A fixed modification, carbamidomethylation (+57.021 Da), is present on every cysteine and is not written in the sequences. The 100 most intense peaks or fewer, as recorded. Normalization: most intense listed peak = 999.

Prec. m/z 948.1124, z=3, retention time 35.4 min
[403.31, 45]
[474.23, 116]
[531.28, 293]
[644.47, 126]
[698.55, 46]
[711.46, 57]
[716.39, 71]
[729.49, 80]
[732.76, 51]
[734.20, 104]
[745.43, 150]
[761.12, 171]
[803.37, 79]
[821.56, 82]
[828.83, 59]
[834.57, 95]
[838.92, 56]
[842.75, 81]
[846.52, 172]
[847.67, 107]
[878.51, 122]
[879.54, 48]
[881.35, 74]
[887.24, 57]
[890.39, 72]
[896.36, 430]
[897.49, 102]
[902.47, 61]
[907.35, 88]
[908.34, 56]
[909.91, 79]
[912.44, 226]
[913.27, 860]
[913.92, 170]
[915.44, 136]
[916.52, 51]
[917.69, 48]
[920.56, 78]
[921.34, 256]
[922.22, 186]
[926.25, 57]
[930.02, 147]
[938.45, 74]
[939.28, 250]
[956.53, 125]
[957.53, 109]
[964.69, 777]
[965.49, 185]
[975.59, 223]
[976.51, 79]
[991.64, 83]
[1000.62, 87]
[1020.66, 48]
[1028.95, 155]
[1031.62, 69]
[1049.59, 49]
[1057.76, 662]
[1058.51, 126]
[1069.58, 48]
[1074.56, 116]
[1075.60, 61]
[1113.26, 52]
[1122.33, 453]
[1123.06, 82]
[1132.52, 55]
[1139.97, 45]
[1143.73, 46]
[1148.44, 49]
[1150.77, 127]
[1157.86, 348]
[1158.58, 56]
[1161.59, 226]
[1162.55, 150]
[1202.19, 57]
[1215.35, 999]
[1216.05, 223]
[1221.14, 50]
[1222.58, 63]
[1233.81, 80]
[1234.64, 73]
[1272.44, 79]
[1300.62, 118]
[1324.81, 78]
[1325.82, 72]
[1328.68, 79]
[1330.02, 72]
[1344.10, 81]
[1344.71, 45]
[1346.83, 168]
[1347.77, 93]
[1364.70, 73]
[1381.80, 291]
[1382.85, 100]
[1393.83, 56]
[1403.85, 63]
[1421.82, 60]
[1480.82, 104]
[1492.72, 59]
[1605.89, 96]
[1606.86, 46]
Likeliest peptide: GVSGIDAEGEPFYGPEEDKMLFDAIR, very high, 99%
Precursor mass error: -0.5 ppm; Bond coverage: 12 of 25; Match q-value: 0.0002; From protein: Uncharacterized protein (B2M23_05600, A0AAC9W5D8); Position in protein: 341-366; Organism: Eubacterium limosum; Observed mass: 2841.315 Da; Order taken from the database: G1-V2, S3-I5, P11-F12, G14-E16, E17-M20, L21-F22, D23-R26
What each peak is: 474.23 y4; 716.39 y6-H2O; 729.49 b8; 734.20 y6; 761.12 y13++; 803.37 b16++; 842.75 y14++; 896.36 y24+++; 915.44 b10; 916.52 b10 13C; 964.69 y16++; 975.59 y8-H2O; 1028.95 y17++; 1057.76 y18++; 1122.33 y19++; 1157.86 y20++; 1215.35 y21++; 1344.10 y24++; 1605.89 b16; 1606.86 b16 13C

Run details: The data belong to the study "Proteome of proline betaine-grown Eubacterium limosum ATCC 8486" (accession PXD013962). Sample organism: Eubacterium limosum. Sample details: strain: ATCC 8486; material: cells; medium: defined medium with 50 mM proline betaine; treatment: growth substrate proline betaine. Protease used: trypsin. The spectra were recorded on Orbitrap Fusion. The fragment scans are low resolution (about ±0.5 m/z).